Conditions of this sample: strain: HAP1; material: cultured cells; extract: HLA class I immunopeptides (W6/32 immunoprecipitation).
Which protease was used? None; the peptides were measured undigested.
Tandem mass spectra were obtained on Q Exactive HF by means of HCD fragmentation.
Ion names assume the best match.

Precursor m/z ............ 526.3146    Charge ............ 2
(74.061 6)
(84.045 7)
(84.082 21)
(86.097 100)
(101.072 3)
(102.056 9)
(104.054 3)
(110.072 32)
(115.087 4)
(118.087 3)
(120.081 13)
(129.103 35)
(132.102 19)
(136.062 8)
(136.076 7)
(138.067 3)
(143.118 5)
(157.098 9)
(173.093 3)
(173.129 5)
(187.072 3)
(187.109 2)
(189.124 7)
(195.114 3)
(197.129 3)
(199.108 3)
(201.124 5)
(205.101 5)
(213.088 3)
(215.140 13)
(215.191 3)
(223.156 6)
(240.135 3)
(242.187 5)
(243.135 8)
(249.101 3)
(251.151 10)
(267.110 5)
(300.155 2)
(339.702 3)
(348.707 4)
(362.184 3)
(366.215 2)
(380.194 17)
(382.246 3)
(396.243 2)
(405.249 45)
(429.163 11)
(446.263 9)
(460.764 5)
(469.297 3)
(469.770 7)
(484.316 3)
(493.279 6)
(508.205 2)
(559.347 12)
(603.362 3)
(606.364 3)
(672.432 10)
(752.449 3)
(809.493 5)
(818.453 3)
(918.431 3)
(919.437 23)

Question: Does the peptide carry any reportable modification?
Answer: No modification to report.

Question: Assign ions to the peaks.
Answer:
* 84.045 = imm. E-H2O
* 84.082 = imm. K-NH3
* 86.097 = imm. L/I
* 102.056 = imm. E
* 110.072 = imm. H
* 132.102 = y1
* 187.072 = int. EG
* 189.124 = y2
* 215.140 = a2
* 223.156 = int. HL-CO
* 242.187 = int. LK
* 243.135 = b2
* 249.101 = int. EH-H2O
* 251.151 = int. HL
* 267.110 = int. EH
* 300.155 = y3-H2O
* 362.184 = b3-H2O
* 380.194 = b3
* 396.243 = y7-H2O²⁺
* 405.249 = y7²⁺
* 446.263 = y4
* 460.764 = b8²⁺
* 469.770 = y8²⁺
* 484.316 = int. LLKE
* 493.279 = b4
* 559.347 = y5
* 606.364 = b5
* 672.432 = y6
* 809.493 = y7

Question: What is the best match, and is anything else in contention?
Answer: LEHLLKEGL
ID confidence: 0.99